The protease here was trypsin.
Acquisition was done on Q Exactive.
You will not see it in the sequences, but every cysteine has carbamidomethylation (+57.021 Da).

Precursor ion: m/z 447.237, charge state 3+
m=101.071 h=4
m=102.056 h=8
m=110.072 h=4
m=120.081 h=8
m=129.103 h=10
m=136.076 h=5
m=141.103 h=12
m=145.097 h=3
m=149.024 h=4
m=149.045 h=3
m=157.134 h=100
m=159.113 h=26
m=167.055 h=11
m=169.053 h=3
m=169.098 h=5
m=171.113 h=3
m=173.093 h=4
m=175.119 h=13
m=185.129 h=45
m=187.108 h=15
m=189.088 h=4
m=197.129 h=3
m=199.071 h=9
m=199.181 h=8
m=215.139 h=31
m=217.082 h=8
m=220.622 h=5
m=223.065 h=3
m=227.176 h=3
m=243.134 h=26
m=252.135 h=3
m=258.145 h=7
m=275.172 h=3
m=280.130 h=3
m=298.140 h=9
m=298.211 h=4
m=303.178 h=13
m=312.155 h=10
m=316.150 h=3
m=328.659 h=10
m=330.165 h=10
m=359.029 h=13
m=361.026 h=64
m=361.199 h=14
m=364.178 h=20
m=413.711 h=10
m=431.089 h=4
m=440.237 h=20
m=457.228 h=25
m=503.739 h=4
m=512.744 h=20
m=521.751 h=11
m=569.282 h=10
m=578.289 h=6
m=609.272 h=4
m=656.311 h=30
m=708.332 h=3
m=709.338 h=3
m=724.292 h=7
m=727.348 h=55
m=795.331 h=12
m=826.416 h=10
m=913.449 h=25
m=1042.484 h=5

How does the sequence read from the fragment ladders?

For the precursor at m/z 447.237 in charge state 3+, the neutral mass is 1338.689 Da.

Start at 19.018 (water plus a proton) and follow the y series from the C-terminus:
y1 175.119: +156.101 = R
y? 303.178: +128.059 = possibly Q, or A + G
y? 440.237: +137.059 = H
y? 569.282: +129.045 = E
y? 656.311: +87.029 = S
y? 727.348: +71.037 = A
y? 826.416: +99.068 = V
y? 913.449: +87.033 = S
y? 1042.484: +129.035 = E
MH+ exceeds the last y ion by 297.21, corresponding to a gap of unknown composition

For the b series, read from the N-terminus and start from a proton (1.007):
b2 185.129: +184.122 = possibly A + L/I
b3 298.211: +113.082 = L/I

Sequence with mass gaps: [184.122 Da]LESVASEH[128.059 Da]R. Leu and Ile weigh the same, so both are written L.

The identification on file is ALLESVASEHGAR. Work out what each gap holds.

184.122 Da is AL, whose residues add up to 184.121.
128.059 Da is GA, whose residues add up to 128.059.
Total: 1338.689 Da calculated, 1338.689 Da from the precursor.

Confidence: secure
Fragment annotation: a2 157.134, y7 727.348, b2 185.129, internal-LE-28 215.139, y6 656.311, internal-LE 243.134, internal-SV-28 159.113, y9(2+) 457.228, y9 913.449, y7(2+) 364.178, y4 440.237, y10-18(2+) 512.744, internal-SV 187.108, y3 303.178, y1 175.119, y10(2+) 521.751, y8 826.416, internal-LES-18 312.155, y5 569.282, y6(2+) 328.659, y8(2+) 413.711, internal-LES 330.165, internal-ESV-18 298.140, internal-ES-18 199.071, imm E 102.056, internal-LL-28 199.181, internal-ES 217.082, internal-SVA 258.145, y11(2+) 578.289, y4(2+) 220.622, y10 1042.484, internal-SV-18 169.098, imm H 110.072, b3 298.211, internal-ES-28 189.088, internal-ESV 316.150, internal-VA 171.113, internal-LL 227.176, y7-18 709.338